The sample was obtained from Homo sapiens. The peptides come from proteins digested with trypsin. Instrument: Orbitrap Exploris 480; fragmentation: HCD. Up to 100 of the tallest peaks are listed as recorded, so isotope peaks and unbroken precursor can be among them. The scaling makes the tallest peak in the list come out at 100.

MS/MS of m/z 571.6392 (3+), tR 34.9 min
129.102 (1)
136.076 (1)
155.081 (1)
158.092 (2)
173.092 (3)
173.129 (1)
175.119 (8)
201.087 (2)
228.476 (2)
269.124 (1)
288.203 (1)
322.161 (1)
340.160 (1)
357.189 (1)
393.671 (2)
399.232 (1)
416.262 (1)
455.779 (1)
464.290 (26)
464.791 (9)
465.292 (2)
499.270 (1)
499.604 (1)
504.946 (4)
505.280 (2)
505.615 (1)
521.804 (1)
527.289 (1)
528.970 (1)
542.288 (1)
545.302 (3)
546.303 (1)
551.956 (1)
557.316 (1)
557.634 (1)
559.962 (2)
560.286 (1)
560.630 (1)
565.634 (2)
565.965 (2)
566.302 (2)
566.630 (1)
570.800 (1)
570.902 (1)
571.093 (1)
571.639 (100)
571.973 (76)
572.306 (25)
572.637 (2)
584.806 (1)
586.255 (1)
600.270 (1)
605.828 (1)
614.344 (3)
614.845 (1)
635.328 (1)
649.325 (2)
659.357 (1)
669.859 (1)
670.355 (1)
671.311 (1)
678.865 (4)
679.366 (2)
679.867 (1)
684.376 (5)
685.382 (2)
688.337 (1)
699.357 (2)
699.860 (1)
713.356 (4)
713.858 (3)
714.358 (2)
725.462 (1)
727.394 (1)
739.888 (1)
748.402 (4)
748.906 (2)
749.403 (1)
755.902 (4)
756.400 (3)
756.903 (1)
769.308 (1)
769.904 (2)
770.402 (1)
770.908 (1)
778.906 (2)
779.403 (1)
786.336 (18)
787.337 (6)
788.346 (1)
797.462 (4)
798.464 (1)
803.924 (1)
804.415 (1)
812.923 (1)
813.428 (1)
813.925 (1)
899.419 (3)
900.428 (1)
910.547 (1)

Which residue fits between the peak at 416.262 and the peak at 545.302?
The difference is 129.040, which corresponds to glutamate (E), residue mass 129.043.

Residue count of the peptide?
It has 14 residues.

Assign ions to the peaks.
175.119 (y1+ +R), 288.203 (y2+ +I), 416.262 (y3+ +Q), 545.302 (y4+ +E), 464.290 (y7++ +IIR), 521.804 (y8++ +D), 557.316 (y9++ +A), 614.344 (y10++ +N), 678.865 (y11++ +E), 504.946 (y12+++ +R), 201.087 (b2+ +AE), 357.189 (b3+ +R), 600.270 (b5+ +EN), 671.311 (b6+ +A), 786.336 (b7+ +D), 393.671 (b7++), 899.419 (b8+ +I), 584.806 (b10++ +IR), 649.325 (b11++ +E), 713.356 (b12++ +Q), 769.904 (b13++ +I), 158.092 (y1-NH3+), 399.232 (y3-NH3+), 527.289 (y4-H2O+), 684.376 (y5-NH3+), 797.462 (y6-NH3+), 910.547 (y7-NH3+), 455.779 (y7-NH3++), 605.828 (y10-NH3++), 669.859 (y11-H2O++), 748.402 (y12-NH3++), 812.923 (y13-NH3++), 340.160 (b3-NH3+), 769.308 (b7-NH3+), 173.092 (a2+), 565.634 (precursor-H2O+++), 565.965 (precursor-NH3+++), 571.639 (precursor+++), 464.791 (y7++ isotope), 465.292 (y7++ 2nd isotope), 505.280 (y12+++ isotope), 505.615 (y12+++ 2nd isotope), 546.303 (y4+ isotope), 566.302 (precursor-NH3+++ isotope), 571.973 (precursor+++ isotope), 572.306 (precursor+++ 2nd isotope), 572.637 (precursor+++ 3rd isotope), 614.845 (y10++ isotope), 670.355 (y11-H2O++ isotope), 679.366 (y11++ isotope), 679.867 (y11++ 2nd isotope), 685.382 (y5-NH3+ isotope), 713.858 (b12++ isotope), 714.358 (b12++ 2nd isotope), 748.906 (y12-NH3++ isotope), 749.403 (y12-NH3++ 2nd isotope), 770.402 (b13++ isotope), 770.908 (b13++ 2nd isotope), 787.337 (b7+ isotope), 788.346 (b7+ 2nd isotope), 798.464 (y6-NH3+ isotope), 813.428 (y13-NH3++ isotope), 813.925 (y13-NH3++ 2nd isotope), 900.428 (b8+ isotope)

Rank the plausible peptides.
AERENADIIREQIR, high